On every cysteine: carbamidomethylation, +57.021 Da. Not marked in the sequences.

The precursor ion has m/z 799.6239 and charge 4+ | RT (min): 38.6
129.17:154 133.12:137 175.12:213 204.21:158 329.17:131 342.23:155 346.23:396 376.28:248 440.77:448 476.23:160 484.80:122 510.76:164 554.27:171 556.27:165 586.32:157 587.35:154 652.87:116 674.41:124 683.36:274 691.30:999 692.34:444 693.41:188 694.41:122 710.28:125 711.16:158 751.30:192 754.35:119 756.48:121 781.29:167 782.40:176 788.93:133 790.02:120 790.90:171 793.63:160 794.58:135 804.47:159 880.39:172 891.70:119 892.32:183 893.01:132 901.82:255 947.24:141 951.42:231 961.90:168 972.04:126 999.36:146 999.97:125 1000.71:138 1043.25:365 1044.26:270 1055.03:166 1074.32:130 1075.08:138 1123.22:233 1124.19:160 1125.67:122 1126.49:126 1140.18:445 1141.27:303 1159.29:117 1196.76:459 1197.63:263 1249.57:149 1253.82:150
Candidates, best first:
1) RHQEAQ[+0.9840]EACSSQGLILHGSGMLLPCGSDR, probability 0.50
2) RHQ[+0.9840]EAQEACSSQGLILHGSGMLLPCGSDR, probability 0.35
The peaks do not settle the modification site.
Protein: Amyloid beta precursor like protein 1 (APLP1, P51693) | Residues: 173-201 | Protein's organism: Homo sapiens
Ion assignments (top candidate): 129.17 is a1, 175.12 is y1, 346.23 is y6(2+), 376.28 is b6(2+), 440.77 is b7(2+), 476.23 is b8(2+), 556.27 is b9(2+), 691.30 is y6, 692.34 is y6+i, 751.30 is b6, 804.47 is y7, 880.39 is b7, 951.42 is b8, 999.36 is y19(2+), 1043.25 is y20(2+), 1123.22 is y21(2+), 1140.18 is b21(2+), 1196.76 is b22(2+), 1249.57 is y12

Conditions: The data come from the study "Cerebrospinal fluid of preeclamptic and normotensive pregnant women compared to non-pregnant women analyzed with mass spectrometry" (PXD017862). Organism: Homo sapiens. Experimental condition: material: cerebrospinal fluid; clinical group: non-pregnant. Enzyme used for proteolysis: trypsin. Measured on Orbitrap Fusion Lumos (HCD). The fragment scans are low resolution (about ±0.5 m/z).